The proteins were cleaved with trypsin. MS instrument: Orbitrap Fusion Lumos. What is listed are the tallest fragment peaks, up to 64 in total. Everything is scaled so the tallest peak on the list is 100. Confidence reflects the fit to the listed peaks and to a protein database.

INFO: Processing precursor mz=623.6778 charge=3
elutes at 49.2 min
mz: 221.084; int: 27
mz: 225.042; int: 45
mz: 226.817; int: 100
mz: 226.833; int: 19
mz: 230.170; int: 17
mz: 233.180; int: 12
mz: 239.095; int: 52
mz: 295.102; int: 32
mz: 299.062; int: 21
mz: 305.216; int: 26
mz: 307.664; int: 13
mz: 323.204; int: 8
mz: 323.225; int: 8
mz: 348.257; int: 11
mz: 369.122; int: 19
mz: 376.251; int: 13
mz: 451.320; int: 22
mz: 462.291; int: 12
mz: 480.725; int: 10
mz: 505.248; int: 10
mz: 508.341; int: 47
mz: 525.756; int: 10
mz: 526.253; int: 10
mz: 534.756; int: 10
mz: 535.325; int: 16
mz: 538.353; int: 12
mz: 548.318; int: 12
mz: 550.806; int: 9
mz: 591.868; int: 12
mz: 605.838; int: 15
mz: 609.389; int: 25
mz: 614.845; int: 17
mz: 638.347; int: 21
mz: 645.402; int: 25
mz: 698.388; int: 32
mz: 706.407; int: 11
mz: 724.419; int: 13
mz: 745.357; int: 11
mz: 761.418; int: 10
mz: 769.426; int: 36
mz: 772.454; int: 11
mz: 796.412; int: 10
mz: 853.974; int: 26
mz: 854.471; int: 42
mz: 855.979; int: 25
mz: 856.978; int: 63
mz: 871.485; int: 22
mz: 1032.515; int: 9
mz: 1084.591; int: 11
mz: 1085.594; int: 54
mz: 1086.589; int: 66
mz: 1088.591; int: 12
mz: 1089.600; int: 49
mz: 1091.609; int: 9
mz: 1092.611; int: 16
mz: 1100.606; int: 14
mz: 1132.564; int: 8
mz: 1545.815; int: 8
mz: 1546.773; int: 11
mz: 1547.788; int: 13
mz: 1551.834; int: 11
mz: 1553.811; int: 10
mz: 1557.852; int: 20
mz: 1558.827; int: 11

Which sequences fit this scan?
(+304.21)-MVYAPTQEHGK(+304.21) (99%)

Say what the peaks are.
m/z 508.341: y(2)
m/z 769.426: b(4)
m/z 698.388: b(3)
m/z 305.216: tag ion
m/z 645.402: y(3)
m/z 451.320: y(1)
m/z 535.325: b(2)
m/z 1100.606: y(7)
m/z 550.806: y(7)++
m/z 323.204: y(3)++

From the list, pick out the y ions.
y1, y2, y3 and y7.

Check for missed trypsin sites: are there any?
No.

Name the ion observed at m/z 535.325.
The annotation at m/z 535.325 is b(2), which stands for the first 2 residues (MV), charge 1+.

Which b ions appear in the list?
b2, b3 and b4.